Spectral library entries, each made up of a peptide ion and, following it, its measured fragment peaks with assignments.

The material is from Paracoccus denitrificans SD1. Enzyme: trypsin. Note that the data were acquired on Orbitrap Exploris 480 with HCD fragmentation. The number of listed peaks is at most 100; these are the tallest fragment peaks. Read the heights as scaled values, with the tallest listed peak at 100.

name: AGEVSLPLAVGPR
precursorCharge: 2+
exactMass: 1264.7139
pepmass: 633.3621
mzs: [97.363,101.062,101.071,102.055,104.053,110.072,115.087,120.081,129.066,129.103,130.086,136.076,143.081,147.113,157.096,158.092,159.091,169.133,171.113,173.092,173.128,175.119,183.113,183.149,185.128,185.165,186.123,187.071,187.107,187.144,197.129,201.123,209.140,211.143,214.155,215.139,226.119,229.118,230.114,232.140,237.122,242.149,243.134,244.091,244.131,254.149,258.108,272.172,279.082,282.180,286.139,298.139,311.171,312.160,325.185,326.169,327.128,329.189,355.159,355.221,357.177,397.252,412.216,423.185,426.196,428.257,440.212,444.206,453.271,472.322,499.295,529.342,539.281,561.832,576.801,585.405,593.285,612.303,626.657,656.447,692.404,706.376,709.435,724.331,793.508,807.430,808.430,809.431,822.518,836.377,837.419,873.499,900.399,909.551,922.554,923.540,1008.621,1009.610,1021.527,1022.543]
intensities: [2.42,2.88,4.17,12.24,3.36,7.76,3.92,7.38,19.64,8.20,2.19,8.43,3.51,3.19,2.81,2.85,2.73,2.43,2.24,2.93,3.42,13.38,4.70,3.90,3.10,6.89,5.31,6.21,2.51,3.90,4.91,10.64,2.71,2.57,4.53,7.25,4.37,8.12,4.46,5.21,4.44,3.19,5.27,2.36,5.21,4.52,40.38,5.05,4.45,3.35,4.50,2.66,8.99,3.30,2.57,2.70,3.92,11.20,2.10,3.65,9.63,4.18,2.51,2.38,3.59,2.73,9.16,2.82,1.63,2.51,3.82,3.82,4.47,4.39,4.21,3.65,2.96,3.09,2.46,4.99,2.47,1.75,100.00,2.48,6.38,4.96,7.45,8.56,16.21,2.55,3.67,4.63,2.31,55.27,5.46,2.56,10.42,3.22,3.99,5.92]
ion: [null,null,"a2","Imm-E",null,null,null,null,"b2","int(VG-CO)",null,null,null,null,"int(VG)","y1-NH3",null,null,"int(AV)",null,"int(SL-CO)","y1","int(SL-H2O)","int(LP-CO)","int(LA)",null,null,"int(GE)","int(VS)",null,null,"int(SL)",null,"int(LP)",null,null,null,"int(EV)","a3",null,null,null,null,null,null,"int(VGP)","b3","y2",null,"int(PLA)","int(GEV)",null,null,null,"int(AVGP)",null,null,"y3",null,"y7(2+)","b4",null,null,null,"b5-H2O","y4",null,"b5",null,null,"y5",null,"b6-H2O",null,null,null,null,null,null,null,"y7-NH3",null,"y7",null,null,null,null,null,"y8",null,null,null,null,"y9",null,null,"y10",null,null,null]
Estimated confidence: 99%

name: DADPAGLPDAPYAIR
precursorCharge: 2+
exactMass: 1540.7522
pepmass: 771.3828
mzs: [115.086,141.102,159.076,169.097,175.119,187.071,213.087,226.118,243.145,284.125,302.099,311.207,339.202,341.145,357.174,399.149,440.176,442.276,451.739,454.232,470.189,472.203,527.209,612.299,619.355,620.837,640.293,690.393,805.418,902.472,1015.558,1072.578,1143.620,1240.667]
intensities: [2.21,5.00,2.90,7.42,6.92,6.32,1.71,15.44,3.76,3.36,5.82,17.33,13.18,5.39,1.40,3.38,1.45,1.90,3.38,7.32,1.95,1.49,9.89,1.45,6.48,8.46,24.38,26.00,2.56,100.00,6.12,16.42,5.33,6.89]
ion: [null,"int(PA-CO)","a2","int(PA)","y1","b2","int(DP)","int(PAG)",null,"int(ADP)","b3",null,"int(PAGL)","int(DPAG)",null,"b4",null,null,"y8(2+)",null,"b5",null,"b6","a7","y5","y12(2+)","b7","y6","y7","y8","y9","y10","y11","y12"]
Estimated confidence: 99%

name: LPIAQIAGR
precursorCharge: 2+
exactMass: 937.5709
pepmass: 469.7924
mzs: [68.373,69.071,70.066,72.081,74.061,80.939,84.045,84.081,86.097,88.040,97.364,98.061,101.071,102.055,104.053,110.071,112.088,115.087,120.081,126.055,129.066,129.102,130.086,136.076,143.082,143.118,147.113,155.082,157.133,159.092,169.134,173.092,175.087,175.119,183.149,185.129,186.123,196.144,197.129,200.102,200.139,211.144,214.155,215.139,217.137,218.150,221.128,226.118,229.118,232.140,235.118,244.165,260.196,271.123,282.181,285.184,285.685,292.135,297.156,303.177,312.178,313.187,319.197,324.227,342.203,365.210,390.237,393.224,395.265,410.240,413.250,416.262,453.341,460.256,461.276,502.323,523.324,527.296,530.283,532.313,544.321,545.248,545.317,559.283,569.363,570.357,597.352,601.391,615.357,646.847,662.338,691.354,696.375,711.410,712.420,717.431,728.440,744.425,746.423,825.493]
intensities: [4.08,1.67,74.61,14.04,6.82,2.05,10.91,9.14,100.00,2.38,3.53,2.39,9.01,9.78,16.72,7.57,2.44,2.66,22.34,1.66,1.94,10.58,6.28,9.75,2.00,2.34,12.83,1.89,2.95,1.69,5.59,1.77,2.70,7.20,82.23,3.05,2.49,2.02,5.03,2.56,1.68,57.81,2.62,1.65,2.98,6.87,5.54,3.01,2.99,4.45,2.16,3.16,2.62,2.15,11.83,1.63,1.66,2.07,2.49,9.70,2.06,3.26,3.61,4.54,2.27,2.59,2.41,2.40,3.64,5.53,81.35,13.45,2.61,2.00,2.94,1.70,2.80,1.82,1.76,2.99,18.96,4.16,2.91,1.91,2.38,1.98,4.96,2.32,81.88,3.93,1.96,4.64,2.15,1.92,2.16,1.80,45.41,2.58,1.66,15.89]
ion: [null,null,"Imm-P",null,null,null,"Imm-Q-NH3",null,"Imm-L/I",null,null,null,"Imm-Q",null,null,null,"Imm-R-NH3",null,null,null,"int(AG)",null,null,null,null,null,null,null,"int(IA-CO)",null,null,null,null,"y1","a2","int(IA)",null,null,null,"int(AQ)",null,"b2",null,null,null,null,null,null,null,"y2",null,null,null,null,"int(PIA)",null,null,null,null,"y3",null,"int(IAQ)",null,"b3",null,null,null,null,"b4","int(PIAQ)","y8(2+)","y4",null,null,"p-NH3(2+)",null,"b5","y5-NH3",null,null,"y5",null,null,null,null,null,null,null,"y6",null,null,null,null,"y7-NH3",null,null,"y7",null,null,"y8"]
Estimated confidence: 99%

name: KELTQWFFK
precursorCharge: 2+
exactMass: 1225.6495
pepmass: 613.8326
mzs: [86.097,86.948,88.040,94.256,97.361,101.071,101.108,102.055,104.053,110.072,112.087,113.072,120.073,120.081,122.063,127.087,129.066,129.102,130.065,130.086,136.076,141.102,143.118,147.113,155.081,157.134,159.078,159.092,171.113,173.092,175.119,183.149,185.127,185.165,187.144,191.963,195.112,197.127,199.180,201.086,201.122,213.123,213.160,215.139,219.149,226.118,230.114,240.134,241.117,244.091,244.164,245.076,258.143,262.139,276.171,279.098,287.147,294.182,316.115,325.186,334.155,343.198,354.205,371.228,388.228,388.568,405.227,409.205,416.187,426.241,441.250,488.221,514.241,520.252,563.267,578.751,587.265,596.315,604.825,605.326,605.816,607.287,609.298,627.328,658.326,686.398,755.383,768.406,786.417,787.396,842.448,856.434,898.439,933.481,969.518,973.943,983.410,1080.533,1098.566,1099.555]
intensities: [58.98,1.40,1.72,1.41,6.68,6.13,8.65,12.16,7.44,20.48,1.58,1.77,2.40,47.63,1.83,1.70,2.27,100.00,5.98,19.12,24.50,1.51,1.69,29.98,2.87,3.08,1.40,12.68,1.98,1.77,16.49,2.17,2.35,8.03,7.17,1.63,3.06,2.94,8.26,1.83,1.90,3.79,2.02,6.30,2.15,7.56,3.00,23.52,3.22,1.70,2.03,2.41,2.77,2.38,3.58,1.84,1.55,20.28,2.06,3.07,3.47,2.00,1.79,2.87,3.72,1.60,6.25,2.58,2.41,2.15,14.05,1.70,1.91,3.26,1.88,3.56,6.49,2.17,2.55,11.47,3.16,14.18,2.38,12.18,2.44,2.09,2.44,2.12,8.59,1.86,2.22,18.05,2.87,8.90,25.66,2.30,3.53,8.70,27.39,9.04]
ion: ["Imm-L/I",null,null,null,null,"Imm-Q","a1","Imm-E",null,null,null,null,null,"Imm-F",null,null,null,"y1-H2O",null,"y1-NH3",null,null,null,"y1",null,null,null,"Imm-W",null,null,null,null,null,null,"int(LT-CO)",null,null,"int(LT-H2O)",null,null,null,null,null,"int(LT)",null,null,"int(TQ)","b2-H2O","b2-NH3",null,null,null,"b2",null,"y2-H2O",null,null,"y2",null,"int(LTQ-H2O)","int(WF)","int(LTQ)","b3-NH3","b3",null,null,null,null,null,null,"y3",null,null,null,null,null,null,null,"p-H2O(2+)","p-NH3(2+)",null,null,null,"y4",null,null,"y5","b6-H2O","b6",null,null,"y6",null,"b7","y7",null,null,"b8","y8",null]
Estimated confidence: 99%

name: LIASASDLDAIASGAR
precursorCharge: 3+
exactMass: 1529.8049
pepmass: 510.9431
mzs: [110.072,115.087,119.049,120.081,129.102,130.086,131.082,136.076,143.118,147.113,157.134,158.092,159.078,159.092,169.134,171.113,175.119,183.148,185.129,187.072,187.144,193.097,199.180,201.123,211.144,212.103,215.115,215.139,219.148,227.175,229.118,232.140,237.122,249.159,262.137,265.117,286.177,298.212,303.177,325.187,336.118,347.167,360.195,361.135,378.694,387.218,390.210,399.262,402.179,406.195,414.160,418.205,419.157,419.202,431.175,432.171,438.269,443.235,444.221,448.203,460.231,461.246,461.711,462.190,490.279,497.248,502.215,506.270,520.239,531.289,574.331,615.303,619.323,632.340,638.402,640.323,642.269,645.367,658.338,660.278,695.308,696.309,713.308,731.315,734.373,756.381,760.397,771.420,773.442,774.431,795.398,809.393,844.399,873.470,886.453,922.477,949.434,967.444,1075.529,1130.508]
intensities: [22.64,2.25,2.32,19.51,5.43,5.28,3.67,70.26,5.86,6.03,20.00,6.87,9.09,8.51,4.45,3.64,24.49,7.02,13.48,2.37,84.81,13.15,33.40,3.97,4.90,4.00,4.23,27.56,7.82,18.27,4.75,54.83,14.10,5.87,2.37,4.16,16.37,4.98,11.93,5.58,10.49,16.70,2.31,2.37,32.08,5.82,36.16,3.39,5.40,2.22,3.68,54.35,2.27,7.67,4.32,8.20,3.45,4.38,5.06,3.88,5.40,100.00,22.30,3.14,7.26,11.98,4.34,4.23,4.53,33.72,25.73,2.26,18.70,18.58,4.00,3.98,2.22,15.92,12.87,4.52,3.87,4.68,2.28,3.66,4.05,15.01,19.71,2.24,9.79,4.51,6.84,9.74,4.00,3.44,7.72,4.86,2.24,7.78,2.23,3.65]
ion: [null,null,null,null,null,null,null,null,null,null,null,"y1-NH3",null,null,null,null,"y1",null,null,null,null,null,"a2",null,null,null,null,null,null,"b2",null,null,null,null,null,null,null,"b3","y3",null,null,null,null,"int(SASD)",null,null,"y4",null,null,null,null,null,null,null,"int(SDLD)",null,"b5-H2O","y5-H2O","y5-NH3",null,null,"y5",null,null,null,null,null,null,null,null,"y6",null,null,null,null,"b7-H2O",null,"y7","b7",null,null,null,null,null,null,null,"y8","b8",null,null,null,null,null,"y9","b9",null,null,null,"y11",null]
Estimated confidence: 98%

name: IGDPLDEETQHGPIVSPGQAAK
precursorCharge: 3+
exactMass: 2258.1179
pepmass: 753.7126
mzs: [171.113,175.119,183.149,185.092,211.144,213.087,214.155,218.150,225.123,242.150,258.108,269.106,270.108,283.140,286.139,289.187,326.171,355.198,371.192,383.191,383.737,440.213,441.203,454.194,455.215,458.223,468.282,475.714,479.175,484.280,496.278,504.226,530.265,571.320,581.321,584.255,589.271,595.794,609.293,611.302,635.259,652.997,658.351,658.668,685.306,695.874,696.380,697.010,697.347,702.335,734.335,740.290,744.357,744.855,751.395,757.420,760.397,790.352,797.302,813.364,815.916,816.410,821.370,824.915,870.505,873.426,873.920,878.384,879.412,882.432,935.407,938.974,940.490,950.416,967.559,978.991,987.500,988.001,1007.437,1024.577,1045.019,1048.488,1065.019,1065.501,1073.523,1078.513,1122.474,1135.521,1161.643,1175.546,1193.545,1217.576,1239.540,1248.569,1264.563,1289.677,1316.649,1390.759,1403.698,1404.670]
intensities: [22.18,2.92,28.76,8.70,18.32,6.54,6.84,9.27,6.22,30.66,8.32,2.75,4.99,6.41,41.75,13.17,20.47,2.65,8.69,8.66,8.04,4.50,5.96,5.42,4.61,6.19,4.60,7.34,7.39,6.71,6.88,12.70,5.22,46.41,17.30,4.85,2.79,2.65,6.88,5.90,11.28,6.60,45.92,78.76,2.65,11.83,13.18,2.71,8.70,4.97,4.85,5.70,4.46,5.01,4.03,20.89,12.57,4.67,4.82,5.63,6.07,7.82,4.80,26.03,2.57,5.07,8.83,8.39,5.38,77.69,34.40,29.22,3.49,9.87,31.30,9.03,74.37,100.00,11.06,47.90,10.99,10.82,6.57,4.83,43.09,4.66,6.66,11.68,18.18,4.96,4.96,2.77,6.63,5.06,23.67,2.75,5.73,4.33,5.09,4.97]
ion: ["b2",null,"int(PL-CO)","int(SP)","int(PL)","int(DP)",null,"y2",null,null,null,null,"int(GDP)","int(PGQ)","b3","y3","int(DPL)","a4",null,"b4",null,null,null,null,"int(PLDE)",null,"a5",null,null,"y10(2+)","b5",null,null,"y6","y12(2+)","int(PLDEE)",null,null,null,"b6",null,null,"y7","y19(3+)","int(PLDEET)","y14(2+)","y14(2+)+i","y20(3+)",null,null,null,null,null,null,"y15-H2O(2+)","y8","y15(2+)",null,null,null,"y16-H2O(2+)","y16-NH3(2+)",null,"y16(2+)","y9","y17-H2O(2+)","y17-NH3(2+)",null,null,"y17(2+)",null,"y18(2+)",null,null,"y10","y19-NH3(2+)","y19(2+)","y19(2+)+i",null,"y11","y20(2+)",null,"y21-NH3(2+)",null,"y21(2+)",null,null,null,"y12",null,null,null,null,null,null,null,null,null,null,null]
Estimated confidence: 99%